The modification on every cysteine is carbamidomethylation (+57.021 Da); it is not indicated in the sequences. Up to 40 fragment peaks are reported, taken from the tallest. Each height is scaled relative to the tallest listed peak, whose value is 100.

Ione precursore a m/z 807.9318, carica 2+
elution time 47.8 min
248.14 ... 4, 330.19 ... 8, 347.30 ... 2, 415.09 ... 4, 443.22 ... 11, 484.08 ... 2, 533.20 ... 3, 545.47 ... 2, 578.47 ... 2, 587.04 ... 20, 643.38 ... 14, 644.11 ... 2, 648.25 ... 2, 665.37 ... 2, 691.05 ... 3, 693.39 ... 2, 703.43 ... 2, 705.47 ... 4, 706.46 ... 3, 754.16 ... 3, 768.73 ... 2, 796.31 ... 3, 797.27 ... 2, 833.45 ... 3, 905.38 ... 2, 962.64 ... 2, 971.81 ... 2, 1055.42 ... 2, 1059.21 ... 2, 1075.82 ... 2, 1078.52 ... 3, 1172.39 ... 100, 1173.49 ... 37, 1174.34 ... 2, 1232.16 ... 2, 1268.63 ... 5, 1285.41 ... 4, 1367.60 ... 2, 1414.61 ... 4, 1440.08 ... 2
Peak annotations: {"248.14": "y2 +TK", "347.30": "y3 +V", "533.20": "y5 +SV", "648.25": "y6 +D", "705.47": "y7 +G", "833.45": "y8 +Q", "1172.39": "y11 +PLE", "587.04": "y11^2+", "643.38": "y12^2+ +I", "1414.61": "y13 +E", "443.22": "b4", "1367.60": "b13", "415.09": "a4", "1173.49": "y11 M+1"}
First choice: SLEIPLEQGDSVVTK
Conf.: secure
Molecular formula: C70H119N17O26
Monoisotopic mass: 1613.8512 Da
Intensity explained: 75%
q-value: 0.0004
Organism: Mus musculus
Neutral mass: 1613.849 Da
Stretches of unproven order: S1-L2, P5-E7, S11-V12, T14-K15

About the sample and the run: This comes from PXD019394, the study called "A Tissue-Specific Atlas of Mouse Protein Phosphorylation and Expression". The sample was prepared from Mus musculus. The sample: run type: fraction series; material: testis; extract: phosphopeptides, SCX-IMAC enrichment; fraction: 6. Digestion was done with trypsin. MS/MS on LTQ Orbitrap, fragmentation by CID. Fragment m/z values are accurate only to about 0.5.